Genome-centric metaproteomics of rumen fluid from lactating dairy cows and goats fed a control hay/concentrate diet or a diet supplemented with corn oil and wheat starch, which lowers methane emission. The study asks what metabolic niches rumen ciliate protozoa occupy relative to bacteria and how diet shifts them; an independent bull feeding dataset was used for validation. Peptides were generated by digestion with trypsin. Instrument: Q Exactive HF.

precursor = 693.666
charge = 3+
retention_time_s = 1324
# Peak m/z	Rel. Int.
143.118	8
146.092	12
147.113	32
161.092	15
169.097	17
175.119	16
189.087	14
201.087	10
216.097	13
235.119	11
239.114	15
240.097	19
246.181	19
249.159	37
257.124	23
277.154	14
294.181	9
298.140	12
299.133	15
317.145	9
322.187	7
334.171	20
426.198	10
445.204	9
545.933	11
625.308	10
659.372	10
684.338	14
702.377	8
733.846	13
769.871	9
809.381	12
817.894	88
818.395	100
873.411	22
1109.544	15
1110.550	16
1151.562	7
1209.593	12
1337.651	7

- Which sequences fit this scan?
  TSQQPAEQC(cam)DFKENGLVK
Reliability: 0.99

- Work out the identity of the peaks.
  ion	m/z
y1	147.113
a2	161.092
b2	189.087
y2	246.181
internal-PAE	298.140
b3-H2O	299.133
b3	317.145
internal-QPAE	426.198
b4	445.204
y6	659.372
y12^2+	733.846
y14-NH3^2+	809.381
y14^2+	817.894
y14^2+ iso1	818.395
y15-NH3^2+	873.411
y10	1209.593
y11	1337.651